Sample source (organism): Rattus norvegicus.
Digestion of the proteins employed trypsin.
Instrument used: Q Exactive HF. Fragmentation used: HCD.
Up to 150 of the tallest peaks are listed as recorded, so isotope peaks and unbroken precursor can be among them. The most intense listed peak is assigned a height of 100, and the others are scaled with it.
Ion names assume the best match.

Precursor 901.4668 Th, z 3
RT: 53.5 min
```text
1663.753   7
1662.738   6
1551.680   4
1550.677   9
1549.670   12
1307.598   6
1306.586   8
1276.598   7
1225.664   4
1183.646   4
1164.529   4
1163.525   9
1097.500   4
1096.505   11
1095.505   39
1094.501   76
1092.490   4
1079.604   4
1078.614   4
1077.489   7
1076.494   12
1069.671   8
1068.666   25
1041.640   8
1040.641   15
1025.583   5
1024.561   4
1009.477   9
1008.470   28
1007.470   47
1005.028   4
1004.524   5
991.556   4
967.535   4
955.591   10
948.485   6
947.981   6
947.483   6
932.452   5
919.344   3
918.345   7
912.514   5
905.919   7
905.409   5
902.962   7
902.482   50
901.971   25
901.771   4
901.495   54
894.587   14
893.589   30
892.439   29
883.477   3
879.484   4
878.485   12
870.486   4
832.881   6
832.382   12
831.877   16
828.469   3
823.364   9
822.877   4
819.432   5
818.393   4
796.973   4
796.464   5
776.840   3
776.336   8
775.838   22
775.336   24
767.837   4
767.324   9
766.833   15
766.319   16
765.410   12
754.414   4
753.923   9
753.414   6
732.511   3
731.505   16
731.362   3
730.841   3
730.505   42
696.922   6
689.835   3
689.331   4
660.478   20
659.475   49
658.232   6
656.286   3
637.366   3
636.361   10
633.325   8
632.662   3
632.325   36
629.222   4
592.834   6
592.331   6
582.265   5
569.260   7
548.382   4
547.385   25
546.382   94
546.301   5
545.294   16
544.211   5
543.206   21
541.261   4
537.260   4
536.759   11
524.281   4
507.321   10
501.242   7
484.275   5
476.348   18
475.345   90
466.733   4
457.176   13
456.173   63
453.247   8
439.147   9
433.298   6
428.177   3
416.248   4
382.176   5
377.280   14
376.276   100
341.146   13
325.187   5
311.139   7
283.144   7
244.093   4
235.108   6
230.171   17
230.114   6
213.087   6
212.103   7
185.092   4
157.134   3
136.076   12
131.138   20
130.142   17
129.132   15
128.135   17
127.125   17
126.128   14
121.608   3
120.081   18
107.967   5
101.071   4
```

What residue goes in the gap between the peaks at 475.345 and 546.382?
The two peaks differ by 71.037; this matches alanine (A), residue mass 71.037.

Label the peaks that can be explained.
y1 +K(+229.16)	376.28
y2 +V	475.35
y3 +A	546.38
y4 +I	659.48
y5 +A	730.51
y7 +FY	1040.64
b1 +(+229.16)-W	416.25
b2 +E	545.29
b3 +S	632.33
b5 +PY	892.44
b6 +D	1007.47
b7 +S	1094.50
b9 +PD	1306.59
b11 +QD	1549.67
b12 +L	1662.74
b7-H2O	1076.49
SP internal	185.09
PD internal	213.09
YA internal	235.11
DQ internal	244.09
FY-CO internal	283.14
FY internal	311.14
PDQ internal	341.15
FYA internal	382.18
SPDQ internal	428.18
PDQD internal	456.17
PDQDL internal	569.26
Imm-Q	101.07
Imm-F	120.08
Imm-Y	136.08
intact tag	230.17
reporter	126.13
reporter	127.13
reporter	128.14
reporter	129.13
reporter	130.14
reporter	131.14
y1 M+1	377.28
PDQD internal M+1	457.18
y2 M+1	476.35
b2 M+1	546.30
y3 M+1	547.39
b3 M+1	633.33
y4 M+1	660.48
y5 M+1	731.51
y5 M+2	732.51
b6 M+1	1008.47
b6 M+2	1009.48
y7 M+1	1041.64
b7-H2O M+1	1077.49
b7 M+1	1095.51
b7 M+2	1096.51
b7 M+3	1097.50
b9 M+1	1307.60
b11 M+1	1550.68
b11 M+2	1551.68
b12 M+1	1663.75

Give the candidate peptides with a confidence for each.
(+229.16)-WESPYDSPDQDLFYAIAVK(+229.16)
ID confidence: 99%

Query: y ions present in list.
y1, y2, y3, y4, y5 and y7.